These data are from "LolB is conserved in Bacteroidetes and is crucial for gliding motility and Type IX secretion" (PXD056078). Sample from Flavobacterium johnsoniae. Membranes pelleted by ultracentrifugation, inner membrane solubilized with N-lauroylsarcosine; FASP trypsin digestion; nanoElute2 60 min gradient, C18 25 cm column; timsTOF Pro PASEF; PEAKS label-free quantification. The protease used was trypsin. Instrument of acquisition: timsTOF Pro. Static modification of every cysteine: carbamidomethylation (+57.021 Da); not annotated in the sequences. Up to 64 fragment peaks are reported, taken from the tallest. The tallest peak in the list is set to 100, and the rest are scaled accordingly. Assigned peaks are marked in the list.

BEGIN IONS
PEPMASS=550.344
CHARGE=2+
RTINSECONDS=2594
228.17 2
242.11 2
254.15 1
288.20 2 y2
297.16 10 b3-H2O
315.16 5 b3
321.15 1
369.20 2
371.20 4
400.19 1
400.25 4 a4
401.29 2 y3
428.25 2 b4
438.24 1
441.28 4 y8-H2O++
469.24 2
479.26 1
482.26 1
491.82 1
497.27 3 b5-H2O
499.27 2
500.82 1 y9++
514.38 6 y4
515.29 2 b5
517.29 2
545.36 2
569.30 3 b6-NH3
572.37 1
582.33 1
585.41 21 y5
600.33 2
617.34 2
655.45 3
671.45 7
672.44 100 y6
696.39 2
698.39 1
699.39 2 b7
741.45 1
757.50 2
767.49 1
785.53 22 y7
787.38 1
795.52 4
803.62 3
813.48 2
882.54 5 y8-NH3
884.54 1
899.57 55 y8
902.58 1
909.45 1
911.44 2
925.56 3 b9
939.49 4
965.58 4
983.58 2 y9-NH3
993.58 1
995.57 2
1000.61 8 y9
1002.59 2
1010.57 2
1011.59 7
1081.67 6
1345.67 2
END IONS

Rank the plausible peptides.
{"VTNISAILLR": "almost certain"}

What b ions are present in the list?
b3, b4, b5, b7 and b9.